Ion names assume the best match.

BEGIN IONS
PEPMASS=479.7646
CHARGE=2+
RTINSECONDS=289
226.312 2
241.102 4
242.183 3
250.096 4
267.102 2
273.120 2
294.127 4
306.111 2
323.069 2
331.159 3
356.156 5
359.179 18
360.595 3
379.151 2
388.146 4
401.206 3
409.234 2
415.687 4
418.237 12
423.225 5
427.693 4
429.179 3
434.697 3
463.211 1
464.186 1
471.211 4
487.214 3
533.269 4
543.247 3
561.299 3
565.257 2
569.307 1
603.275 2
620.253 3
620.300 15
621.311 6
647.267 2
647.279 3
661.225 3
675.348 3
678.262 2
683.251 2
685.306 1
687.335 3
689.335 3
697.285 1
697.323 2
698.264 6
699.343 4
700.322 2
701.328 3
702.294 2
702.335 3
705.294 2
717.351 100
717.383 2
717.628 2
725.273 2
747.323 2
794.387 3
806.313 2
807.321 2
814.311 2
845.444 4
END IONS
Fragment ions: 418.24 is y3 | 533.27 is y4 | 620.30 is y5 | 717.35 is y6 | 359.18 is y6++ | 845.44 is y7 | 423.23 is y7++ | 242.18 is b2 | 273.12 is y2-NH3 | 603.28 is y5-NH3 | 699.34 is y6-H2O | 700.32 is y6-NH3 | 331.16 is internal SDK
Candidate sequences: {"LKPSDKDR": "almost certain, 99%"}
PTMs: none; Precursor error: -10.1 ppm; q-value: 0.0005; Protein's organism: Homo sapiens; Observed mass: 957.515 Da

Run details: The sample analysed here came from Homo sapiens. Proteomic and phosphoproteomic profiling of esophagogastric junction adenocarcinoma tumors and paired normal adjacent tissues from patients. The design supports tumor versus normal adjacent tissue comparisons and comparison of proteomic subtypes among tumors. Recorded for this sample: material: esophagogastric junction tissue. The digesting enzyme was trypsin. Source instrument: autoflex.